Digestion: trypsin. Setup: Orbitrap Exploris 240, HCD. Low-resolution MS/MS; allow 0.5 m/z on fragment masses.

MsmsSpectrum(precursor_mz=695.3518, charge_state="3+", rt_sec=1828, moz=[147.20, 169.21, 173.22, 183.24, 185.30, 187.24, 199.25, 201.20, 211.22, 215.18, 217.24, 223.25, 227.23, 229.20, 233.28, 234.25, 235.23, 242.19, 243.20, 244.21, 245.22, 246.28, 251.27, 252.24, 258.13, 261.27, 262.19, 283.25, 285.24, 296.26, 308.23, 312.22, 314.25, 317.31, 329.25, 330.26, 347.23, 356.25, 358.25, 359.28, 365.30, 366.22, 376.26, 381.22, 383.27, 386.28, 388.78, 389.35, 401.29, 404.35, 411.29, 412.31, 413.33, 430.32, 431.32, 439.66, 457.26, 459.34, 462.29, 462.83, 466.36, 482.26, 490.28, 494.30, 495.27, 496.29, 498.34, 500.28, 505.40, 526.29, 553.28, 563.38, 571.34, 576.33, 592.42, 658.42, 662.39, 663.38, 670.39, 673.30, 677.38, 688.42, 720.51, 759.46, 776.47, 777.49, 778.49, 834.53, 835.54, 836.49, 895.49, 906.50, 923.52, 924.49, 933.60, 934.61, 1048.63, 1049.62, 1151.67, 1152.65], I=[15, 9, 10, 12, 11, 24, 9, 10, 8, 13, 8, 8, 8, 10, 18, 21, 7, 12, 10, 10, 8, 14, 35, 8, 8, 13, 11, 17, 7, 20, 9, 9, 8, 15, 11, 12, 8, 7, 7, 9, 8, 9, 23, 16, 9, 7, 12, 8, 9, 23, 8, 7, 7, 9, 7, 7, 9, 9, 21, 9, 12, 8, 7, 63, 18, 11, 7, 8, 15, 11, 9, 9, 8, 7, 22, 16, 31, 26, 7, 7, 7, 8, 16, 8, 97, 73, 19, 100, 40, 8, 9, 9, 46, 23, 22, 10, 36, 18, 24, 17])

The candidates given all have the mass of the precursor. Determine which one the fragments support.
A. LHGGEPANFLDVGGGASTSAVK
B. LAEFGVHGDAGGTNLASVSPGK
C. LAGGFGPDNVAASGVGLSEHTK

A, that is, LHGGEPANFLDVGGGASTSAVK. In terms of matched b and y ions, the counts are 26 for A, 6 for B and 5 for C.

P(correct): 99%
Marked peaks: {"y1+": 147.20, "y2+": 246.28, "y3+": 317.31, "y4+": 404.35, "y5+": 505.40, "y6+": 592.42, "y8+": 720.51, "y9+": 777.49, "y10+": 834.53, "y11+": 933.60, "y12+": 1048.63, "b2+": 251.27, "b3+": 308.23, "b4+": 365.30, "b4++": 183.24, "b5+": 494.30, "b6++": 296.26, "b7+": 662.39, "b8+": 776.47, "b8++": 388.78, "b9+": 923.52, "b9++": 462.29, "b11+": 1151.67, "b11++": 576.33, "y2-NH3+": 229.20, "y4-H2O+": 386.28, "b2-H2O+": 233.28, "b4-H2O+": 347.23, "b9-NH3+": 906.50, "a2+": 223.25, "a5+": 466.36, "a6+": 563.38, "a9+": 895.49, "b8-NH3+ or y9-H2O+": 759.46, "b5+ 13C": 495.27, "y9+ 13C": 778.49, "y10+ 13C": 835.54, "b9+ 13C": 924.49, "y11+ 13C": 934.61, "y12+ 13C": 1049.62, "b11+ 13C": 1152.65}